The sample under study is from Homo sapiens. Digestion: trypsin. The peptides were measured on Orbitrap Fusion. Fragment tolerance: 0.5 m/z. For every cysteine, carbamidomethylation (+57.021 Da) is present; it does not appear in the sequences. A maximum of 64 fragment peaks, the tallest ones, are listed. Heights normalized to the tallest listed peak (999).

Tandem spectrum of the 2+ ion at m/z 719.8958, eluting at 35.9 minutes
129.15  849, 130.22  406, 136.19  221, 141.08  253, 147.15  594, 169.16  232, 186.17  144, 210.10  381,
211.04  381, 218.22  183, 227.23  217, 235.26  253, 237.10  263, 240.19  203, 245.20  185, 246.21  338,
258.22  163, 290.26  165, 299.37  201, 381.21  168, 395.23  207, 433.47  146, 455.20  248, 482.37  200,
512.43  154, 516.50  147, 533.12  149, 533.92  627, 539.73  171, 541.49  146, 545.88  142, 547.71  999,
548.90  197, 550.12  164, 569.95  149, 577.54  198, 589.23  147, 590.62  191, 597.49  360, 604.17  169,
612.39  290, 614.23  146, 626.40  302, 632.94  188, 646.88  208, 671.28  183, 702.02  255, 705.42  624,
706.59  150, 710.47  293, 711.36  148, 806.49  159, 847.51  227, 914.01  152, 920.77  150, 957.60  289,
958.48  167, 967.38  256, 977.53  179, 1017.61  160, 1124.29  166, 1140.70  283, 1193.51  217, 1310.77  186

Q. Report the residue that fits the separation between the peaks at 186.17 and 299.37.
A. Observed 113.20, residue mass 113.08, matched to leucine or isoleucine (L/I).

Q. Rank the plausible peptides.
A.
- KGIYSFNFHVVK | almost certain

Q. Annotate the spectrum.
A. y1-H2O = 129.15 | Y immonium = 136.19 | y1 = 147.15 | b2-NH3 = 169.16 | b2 = 186.17 | y2 = 246.21 | b3 = 299.37 | y4 = 482.37 | b9 2+ = 547.71 | b10 2+ = 597.49 | y5-NH3 = 612.39 | b8 = 957.60 | b8 isotope = 958.48 | y8 = 977.53 | y9 = 1140.70 | b10 = 1193.51 | y11 = 1310.77

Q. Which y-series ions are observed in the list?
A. y1, y2, y4, y8, y9 and y11.

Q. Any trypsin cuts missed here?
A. The enzyme failed to cut after K1, giving a count of 1.

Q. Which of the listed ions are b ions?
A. b2, b3, b8, b9 and b10.